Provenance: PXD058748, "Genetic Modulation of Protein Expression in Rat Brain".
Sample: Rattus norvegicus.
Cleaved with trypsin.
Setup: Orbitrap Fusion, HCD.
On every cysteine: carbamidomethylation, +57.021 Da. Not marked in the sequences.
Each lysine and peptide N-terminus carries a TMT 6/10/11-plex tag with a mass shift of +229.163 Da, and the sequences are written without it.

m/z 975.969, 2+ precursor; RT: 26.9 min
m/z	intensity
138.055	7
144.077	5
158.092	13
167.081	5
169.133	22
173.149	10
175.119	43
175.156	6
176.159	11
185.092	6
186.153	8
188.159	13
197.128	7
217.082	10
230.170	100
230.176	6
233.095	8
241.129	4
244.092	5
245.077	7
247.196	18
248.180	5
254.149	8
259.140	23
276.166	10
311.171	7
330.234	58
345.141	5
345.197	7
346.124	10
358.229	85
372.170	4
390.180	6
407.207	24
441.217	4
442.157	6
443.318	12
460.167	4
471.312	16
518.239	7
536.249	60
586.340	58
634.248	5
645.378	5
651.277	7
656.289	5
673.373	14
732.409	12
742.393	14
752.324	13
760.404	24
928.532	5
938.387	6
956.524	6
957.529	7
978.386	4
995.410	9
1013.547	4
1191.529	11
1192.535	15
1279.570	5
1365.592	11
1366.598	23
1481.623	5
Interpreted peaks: 175.119 y_1 +R; 276.166 y_2 +T; 407.207 y_3 +M; 536.249 y_4 +E; 651.277 y_5 +D; 752.324 y_6 +T; 938.387 y_8 +GE; 995.410 y_9 +G; 1191.529 y_11 +PV; 1365.592 y_13 +SS; 358.229 b_1 +Q; 471.312 b_2 +I; 586.340 b_3 +D; 673.373 b_4 +S; 760.404 b_5 +S; 956.524 b_7 +PV; 1013.547 b_8 +G; 158.092 y_1-NH3; 259.140 y_2-NH3; 390.180 y_3-NH3; 518.239 y_4-H2O; 634.248 y_5-NH3; 978.386 y_9-NH3; 742.393 b_5-H2O; 330.234 a_1; 443.318 a_2; 645.378 a_4; 732.409 a_5; 928.532 a_7; 167.081 SP-H2O internal; 169.133 PV-CO internal; 185.092 SP internal; 197.128 PV internal; 217.082 TD internal; 233.095 MT internal; 244.092 GGE internal; 245.077 DE internal; 254.149 PVG internal; 311.171 PVGG internal; 345.141 GGET internal; 346.124 ETD internal; 230.170 cleaved tag; 957.529 b_7 M+1; 1192.535 y_11 M+1
Ranked matches:
1. QIDSSPVGGETDEMTR (prob. 99%)
Formula: C76[13C]4H132N21[15N]O32S
Calculated monoisotopic mass: 1949.9203 Da
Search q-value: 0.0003
Organism: Rattus norvegicus
Residues whose order the peaks leave open: P6-V7, G9-E10